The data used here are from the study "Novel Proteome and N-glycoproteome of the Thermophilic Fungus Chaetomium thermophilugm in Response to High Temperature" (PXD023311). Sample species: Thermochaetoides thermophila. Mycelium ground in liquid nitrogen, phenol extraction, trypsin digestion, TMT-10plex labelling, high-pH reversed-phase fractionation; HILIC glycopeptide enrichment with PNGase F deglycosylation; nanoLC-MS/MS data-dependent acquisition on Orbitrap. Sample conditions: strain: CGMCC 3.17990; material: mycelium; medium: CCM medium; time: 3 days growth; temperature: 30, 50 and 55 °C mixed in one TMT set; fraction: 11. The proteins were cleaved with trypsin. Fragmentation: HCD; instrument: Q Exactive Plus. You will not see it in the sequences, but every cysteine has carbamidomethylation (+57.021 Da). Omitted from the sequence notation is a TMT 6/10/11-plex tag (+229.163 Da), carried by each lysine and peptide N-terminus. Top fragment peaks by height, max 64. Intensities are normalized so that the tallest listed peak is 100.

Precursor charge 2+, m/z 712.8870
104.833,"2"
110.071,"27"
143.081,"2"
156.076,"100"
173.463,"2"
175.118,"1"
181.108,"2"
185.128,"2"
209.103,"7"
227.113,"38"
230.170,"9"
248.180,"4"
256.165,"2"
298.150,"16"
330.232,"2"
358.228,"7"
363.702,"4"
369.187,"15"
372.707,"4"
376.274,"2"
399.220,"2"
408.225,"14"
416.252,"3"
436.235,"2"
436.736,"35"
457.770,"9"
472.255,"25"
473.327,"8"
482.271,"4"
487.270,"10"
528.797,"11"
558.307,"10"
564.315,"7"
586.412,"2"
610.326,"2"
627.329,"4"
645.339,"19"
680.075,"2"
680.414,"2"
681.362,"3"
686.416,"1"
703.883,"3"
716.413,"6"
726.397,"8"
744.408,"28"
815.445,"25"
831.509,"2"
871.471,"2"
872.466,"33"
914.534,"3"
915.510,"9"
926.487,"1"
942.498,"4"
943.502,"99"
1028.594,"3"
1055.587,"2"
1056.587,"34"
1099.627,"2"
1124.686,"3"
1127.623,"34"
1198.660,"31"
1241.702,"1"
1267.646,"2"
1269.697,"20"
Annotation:
ion	m/z
y1	156.076
b8	943.502
y2	227.113
b9	1056.587
b10	1127.623
b7	872.466
b11	1198.660
b5	744.408
imm(H)	110.071
b6	815.445
b12	1269.697
b4	645.339
y3	298.150
y4	369.187
b3	558.307
b2	487.270
a8	915.510
tag ion	230.170
b5-H2O	726.397
y2-H2O	209.103
b1	358.228
a5	716.413
b4-H2O	627.329
y5	482.271
a9	1028.594
precursor-H2O²⁺	703.883
y8	681.362
y7	610.326
a1	330.232
int. AI	185.128
int. AIA	256.165
int. AA	143.081
a10	1099.627
a12	1241.702
Interpretation: QEASVAGAIAAAH - 0.99
PTMs: only the fixed ones; Formula: C58[13C]4H102N17[15N]O20; Mass error: -2.0 ppm; Bonds covered: 12 of 12; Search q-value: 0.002; Protein: Fructose-bisphosphate aldolase (CTHT_0050360, G0SD09); Residues: 82-94; Peptide ends: one end was not made by the enzyme; Order not fixed by the main ion series: none